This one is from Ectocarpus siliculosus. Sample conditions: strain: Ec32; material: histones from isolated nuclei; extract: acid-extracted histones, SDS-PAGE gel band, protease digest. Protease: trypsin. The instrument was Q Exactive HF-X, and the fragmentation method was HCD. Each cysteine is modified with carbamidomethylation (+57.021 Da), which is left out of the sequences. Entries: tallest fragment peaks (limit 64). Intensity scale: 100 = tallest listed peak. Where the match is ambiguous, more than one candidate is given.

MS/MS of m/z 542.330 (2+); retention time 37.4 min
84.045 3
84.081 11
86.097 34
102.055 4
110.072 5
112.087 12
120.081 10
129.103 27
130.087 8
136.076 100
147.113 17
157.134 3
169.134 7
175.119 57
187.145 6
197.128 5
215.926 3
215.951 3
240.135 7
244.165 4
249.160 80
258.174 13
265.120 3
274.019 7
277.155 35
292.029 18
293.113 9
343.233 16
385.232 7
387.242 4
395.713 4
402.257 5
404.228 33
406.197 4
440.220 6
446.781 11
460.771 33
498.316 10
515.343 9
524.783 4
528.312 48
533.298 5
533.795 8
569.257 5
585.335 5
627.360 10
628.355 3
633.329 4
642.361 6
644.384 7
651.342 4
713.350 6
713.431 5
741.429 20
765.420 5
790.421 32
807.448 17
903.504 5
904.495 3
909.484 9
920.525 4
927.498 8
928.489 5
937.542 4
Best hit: RITVDGVPVK
Probability correct: 99%
Mods: none
Formula: C48H86N14O14
Theoretical neutral mass: 1082.6448 Da
Intensity explained: 23%
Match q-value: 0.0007
Residues the ladder does not order: R1-T3, V4-D5, P8-V9
Fragment assignments: 147.113 (y1), 343.233 (y3), 713.431 (y7), 585.335 (b5), 642.361 (b6), 741.429 (b7), 937.542 (b9), 129.103 (y1-H2O), 130.087 (y1-NH3), 920.525 (b9-NH3), 460.771 (b9-NH3(2+)), 84.081 (imm K-NH3), 86.097 (imm L/I), 112.087 (imm R-NH3)